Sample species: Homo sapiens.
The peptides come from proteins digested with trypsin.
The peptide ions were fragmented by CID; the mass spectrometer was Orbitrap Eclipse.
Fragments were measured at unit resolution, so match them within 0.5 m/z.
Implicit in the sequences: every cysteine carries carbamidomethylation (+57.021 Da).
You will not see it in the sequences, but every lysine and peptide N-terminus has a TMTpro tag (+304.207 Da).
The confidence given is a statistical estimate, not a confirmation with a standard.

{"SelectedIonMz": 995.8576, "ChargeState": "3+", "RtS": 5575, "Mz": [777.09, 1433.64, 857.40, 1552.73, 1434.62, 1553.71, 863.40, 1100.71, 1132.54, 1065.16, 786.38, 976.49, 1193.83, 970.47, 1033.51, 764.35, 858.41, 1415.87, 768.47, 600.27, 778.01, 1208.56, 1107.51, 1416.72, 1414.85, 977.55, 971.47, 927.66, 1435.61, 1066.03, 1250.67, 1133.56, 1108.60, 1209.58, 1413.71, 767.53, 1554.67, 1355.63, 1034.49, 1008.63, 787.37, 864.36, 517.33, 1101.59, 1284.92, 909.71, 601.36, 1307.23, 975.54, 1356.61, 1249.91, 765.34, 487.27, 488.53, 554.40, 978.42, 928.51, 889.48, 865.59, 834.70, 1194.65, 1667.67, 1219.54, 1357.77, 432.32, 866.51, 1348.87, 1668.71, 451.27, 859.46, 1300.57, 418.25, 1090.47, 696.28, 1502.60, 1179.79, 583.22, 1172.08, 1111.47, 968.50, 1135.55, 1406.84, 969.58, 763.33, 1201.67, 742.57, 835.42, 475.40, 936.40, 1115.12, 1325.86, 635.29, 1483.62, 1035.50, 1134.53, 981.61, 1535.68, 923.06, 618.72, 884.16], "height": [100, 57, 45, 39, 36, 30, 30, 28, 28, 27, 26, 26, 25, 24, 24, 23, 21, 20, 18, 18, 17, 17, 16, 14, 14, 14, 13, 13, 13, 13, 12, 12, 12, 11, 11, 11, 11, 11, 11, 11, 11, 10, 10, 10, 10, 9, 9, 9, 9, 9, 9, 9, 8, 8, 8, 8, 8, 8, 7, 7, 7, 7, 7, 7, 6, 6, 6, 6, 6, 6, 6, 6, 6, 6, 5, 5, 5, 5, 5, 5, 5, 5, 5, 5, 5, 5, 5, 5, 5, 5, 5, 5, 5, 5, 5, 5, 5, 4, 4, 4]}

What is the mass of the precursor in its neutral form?
Evaluating 3 × (m/z − 1.00728) gives 2984.551 Da.

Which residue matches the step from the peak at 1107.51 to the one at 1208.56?
The spacing of 101.05 matches threonine (T), whose residue mass is 101.05.

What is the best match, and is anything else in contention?
LGCEVLGVSVDS[-18.0106]QFTHLAWINTPR (probable, 90%)

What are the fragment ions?
mz,ion
487.27,y4
600.27,y5
786.38,y6
857.40,y7
970.47,y8
1107.51,y9
554.40,y9(2+)
1208.56,y10
1355.63,y11
1483.62,y12
742.57,y12(2+)
1552.73,y13
777.09,y13(2+)
1667.67,y14
927.66,y16(2+)
1111.47,y20(2+)
1284.92,y23(2+)
418.25,b1
475.40,b2
635.29,b3
764.35,b4
863.40,b5
976.49,b6
1033.51,b7
517.33,b7(2+)
1132.54,b8
1219.54,b9
1433.64,b11
1502.60,b12
889.48,b14(2+)
1008.63,b16(2+)
1065.16,b17(2+)
1100.71,b18(2+)
1193.83,b19(2+)
1307.23,b21(2+)
583.22,y5-NH3
1090.47,y9-NH3
1535.68,y13-NH3
1201.67,b9-H2O
1300.57,b10-H2O
835.42,a5
765.34,b4 isotope
787.37,y6 isotope
858.41,y7 isotope
864.36,b5 isotope
971.47,y8 isotope
977.55,b6 isotope
1034.49,b7 isotope
1108.60,y9 isotope
1133.56,b8 isotope
1209.58,y10 isotope
1356.61,y11 isotope
1434.62,b11 isotope
1553.71,y13 isotope
1668.71,y14 isotope